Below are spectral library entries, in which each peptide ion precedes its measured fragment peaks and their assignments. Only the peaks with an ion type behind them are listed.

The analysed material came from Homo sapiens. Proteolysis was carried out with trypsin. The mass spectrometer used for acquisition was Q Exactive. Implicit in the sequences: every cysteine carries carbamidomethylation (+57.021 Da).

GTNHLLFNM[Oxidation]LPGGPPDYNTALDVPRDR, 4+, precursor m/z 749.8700
468.255 : 2 int. DVPR; 495.268 : 1 a5; 521.234 : 3 int. PGGPPD; 522.749 : 2 b9²⁺; 523.258 : 5 b5; 525.285 : 2 y4-H2O; 608.351 : 1 a6; 624.355 : 6 y5-H2O
636.345 : 6 b6; 642.368 : 12 y5; 740.374 : 2 y6-NH3; 755.421 : 1 a7; 783.414 : 6 b7; 897.452 : 11 b8; 924.492 : 1 y8-NH3; 980.490 : 2 y26³⁺
1025.533 : 2 y9-NH3; 1027.464 : 3 b9-NH3; 1093.571 : 3 b10-CH4SO; 1139.566 : 3 b10-H2O; 1156.607 : 1 y10; 1157.574 : 6 b10; 1301.647 : 3 y11-H2O; 1319.669 : 20 y11
1434.694 : 3 y12; 1531.749 : 19 y13; 1611.781 : 4 y14-NH3; 1628.801 : 17 y14; 1667.805 : 2 y15-H2O; 1685.822 : 12 y15; 1724.823 : 2 y16-H2O; 1742.844 : 27 y16
1821.880 : 12 y17-H2O; 1839.897 : 100 y17; 1952.980 : 3 y18
Chance of being right: 99%